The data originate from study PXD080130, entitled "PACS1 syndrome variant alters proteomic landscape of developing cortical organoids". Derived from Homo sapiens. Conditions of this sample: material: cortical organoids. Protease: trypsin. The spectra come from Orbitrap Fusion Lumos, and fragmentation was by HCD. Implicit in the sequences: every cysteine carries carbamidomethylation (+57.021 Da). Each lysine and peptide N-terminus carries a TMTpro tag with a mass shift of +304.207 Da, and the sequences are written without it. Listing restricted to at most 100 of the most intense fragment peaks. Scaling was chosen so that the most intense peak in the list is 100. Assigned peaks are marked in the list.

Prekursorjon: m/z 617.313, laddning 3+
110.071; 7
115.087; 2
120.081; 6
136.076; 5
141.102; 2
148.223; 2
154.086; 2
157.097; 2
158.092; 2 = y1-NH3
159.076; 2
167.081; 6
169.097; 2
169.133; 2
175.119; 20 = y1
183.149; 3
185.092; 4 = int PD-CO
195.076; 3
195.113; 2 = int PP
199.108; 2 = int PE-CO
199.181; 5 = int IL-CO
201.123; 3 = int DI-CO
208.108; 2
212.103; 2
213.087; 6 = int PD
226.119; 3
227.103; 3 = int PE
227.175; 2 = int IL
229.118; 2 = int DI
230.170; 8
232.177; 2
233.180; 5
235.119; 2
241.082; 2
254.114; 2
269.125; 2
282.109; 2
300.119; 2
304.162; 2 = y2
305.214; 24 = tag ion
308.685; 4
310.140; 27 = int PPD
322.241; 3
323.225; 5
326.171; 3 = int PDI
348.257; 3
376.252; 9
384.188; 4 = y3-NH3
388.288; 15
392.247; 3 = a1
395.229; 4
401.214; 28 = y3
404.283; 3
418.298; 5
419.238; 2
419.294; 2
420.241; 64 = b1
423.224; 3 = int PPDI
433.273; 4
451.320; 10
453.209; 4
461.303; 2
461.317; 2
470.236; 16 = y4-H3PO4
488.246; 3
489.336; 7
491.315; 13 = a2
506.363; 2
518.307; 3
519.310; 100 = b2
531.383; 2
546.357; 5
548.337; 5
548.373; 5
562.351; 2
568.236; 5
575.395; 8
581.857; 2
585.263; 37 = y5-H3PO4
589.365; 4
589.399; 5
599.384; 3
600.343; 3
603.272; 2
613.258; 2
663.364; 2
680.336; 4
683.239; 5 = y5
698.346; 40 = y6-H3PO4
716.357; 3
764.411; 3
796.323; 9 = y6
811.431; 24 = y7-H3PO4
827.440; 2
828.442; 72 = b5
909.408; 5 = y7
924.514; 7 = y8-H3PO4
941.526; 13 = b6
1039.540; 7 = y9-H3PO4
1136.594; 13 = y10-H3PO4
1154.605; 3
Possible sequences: {"DVPPDILLDS(+79.97)PER": "almost certain"}
Modified residues: phosphorylation on S10; Cleavages seen: 9 of 12; Protein: Nipped-B-like protein (NIPBL, Q6KC79); Position in protein: 309-321